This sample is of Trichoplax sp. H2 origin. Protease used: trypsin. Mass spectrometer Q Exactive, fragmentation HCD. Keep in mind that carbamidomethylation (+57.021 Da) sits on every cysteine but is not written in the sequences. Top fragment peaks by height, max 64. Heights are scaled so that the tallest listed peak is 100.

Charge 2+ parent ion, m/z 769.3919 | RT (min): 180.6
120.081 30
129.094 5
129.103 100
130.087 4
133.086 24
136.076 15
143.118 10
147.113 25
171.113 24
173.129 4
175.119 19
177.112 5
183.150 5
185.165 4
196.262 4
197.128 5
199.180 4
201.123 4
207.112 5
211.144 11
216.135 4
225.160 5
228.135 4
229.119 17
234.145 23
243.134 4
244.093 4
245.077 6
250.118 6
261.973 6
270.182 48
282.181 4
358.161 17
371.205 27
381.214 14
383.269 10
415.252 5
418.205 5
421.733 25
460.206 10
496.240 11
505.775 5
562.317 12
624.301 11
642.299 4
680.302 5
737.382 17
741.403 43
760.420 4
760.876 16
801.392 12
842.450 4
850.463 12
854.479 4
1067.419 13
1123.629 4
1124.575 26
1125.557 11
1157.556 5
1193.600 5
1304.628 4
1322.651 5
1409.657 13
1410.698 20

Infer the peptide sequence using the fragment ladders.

Neutral precursor mass: 1536.769 Da, from m/z 769.3919 at charge 2+.

Here is the y series, read from the C-terminus and starting from water plus a proton (19.018):
y1 147.113: +128.095 = K
y2 234.145: +87.032 = S
y3 381.214: +147.069 = F
y4 496.240: +115.026 = D
y5 624.301: +128.061 = Q
y6 737.382: +113.081 = L/I
y7 850.463: +113.081 = L/I
y? 1193.600: +343.137 = an open gap
y? 1322.651: +129.051 = E
Subtract the last y ion from the whole peptide (MH+): 215.13 = a gap that fits K + S (order open)

b series, read from the N-terminus, beginning at a proton (1.007):
b2 216.135: +215.128 = a gap that fits K + S (order open)
b4 460.206: +244.071 = a gap that fits D + E, or M(+15.99) + P (order open)
b? 801.392: +341.186 = an open gap
b? 1157.556: +356.164 = an open gap
b? 1304.628: +147.072 = F
Between the last b ion and the whole peptide (MH+ - H2O): 215.14 = a gap that fits K + S (order open)

From b 460.206, y 1193.600 and the neutral mass: 115.02 = D
From b 460.206, y 850.463 and the neutral mass: 228.11 = a gap that fits D + L/I, or E + V (order open)

From these steps alone: [gap 215.128]ED[gap 228.11]LLQDFSK. Mass does not tell L from I, so L stands for either.

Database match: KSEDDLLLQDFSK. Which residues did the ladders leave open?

The gap of 215.128 is KS, calculated 215.127.
The gap of 228.11 is DL, calculated 228.111.
The whole peptide comes to 1536.767 Da, against 1536.769 measured.

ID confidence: 0.99
Matched peaks: imm(F) (120.081); y1-18 (129.103); y1-17 (130.087); y1 (147.113); b2 (216.135); y2 (234.145); y3 (381.214); b4 (460.206); y4 (496.240); y5 (624.301); y6 (737.382); p-17(2+) (760.876); b7 (801.392); y7 (850.463); b10 (1157.556); y10 (1193.600); b11 (1304.628); y11 (1322.651); y12 (1409.657)